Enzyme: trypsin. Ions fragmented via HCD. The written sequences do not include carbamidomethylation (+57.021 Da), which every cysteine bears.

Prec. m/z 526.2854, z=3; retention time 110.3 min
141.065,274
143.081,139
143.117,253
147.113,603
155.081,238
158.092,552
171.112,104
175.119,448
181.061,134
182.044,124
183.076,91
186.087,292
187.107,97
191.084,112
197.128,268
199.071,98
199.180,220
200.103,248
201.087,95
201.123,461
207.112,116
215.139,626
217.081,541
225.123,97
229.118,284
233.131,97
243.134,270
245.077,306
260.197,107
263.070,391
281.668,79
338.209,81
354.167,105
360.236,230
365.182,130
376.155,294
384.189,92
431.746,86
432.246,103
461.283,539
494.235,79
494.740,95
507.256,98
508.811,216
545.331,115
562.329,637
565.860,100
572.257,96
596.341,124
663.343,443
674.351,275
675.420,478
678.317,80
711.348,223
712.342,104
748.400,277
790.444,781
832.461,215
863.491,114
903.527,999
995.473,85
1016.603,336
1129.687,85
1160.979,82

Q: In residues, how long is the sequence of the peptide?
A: A total of 14 residues.

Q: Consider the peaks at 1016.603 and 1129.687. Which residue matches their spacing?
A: The residue matching the gap of 113.084 is leucine or isoleucine (L/I), residue mass 113.084.

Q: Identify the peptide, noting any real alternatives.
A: NADM(ox)LLLDLTTGKR
Match probability: 0.99
Could also be: none close

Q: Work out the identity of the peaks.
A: 158.092 is a2; 175.119 is y1; 186.087 is b2; 281.668 is y5^2; 338.209 is y6^2; 360.236 is y3; 376.155 is internal DM(ox)L; 461.283 is y4; 508.811 is y9^2; 562.329 is y5; 675.420 is y6; 790.444 is y7; 903.527 is y8; 1016.603 is y9; 1129.687 is y10

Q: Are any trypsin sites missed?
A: 1, C-terminal to K13.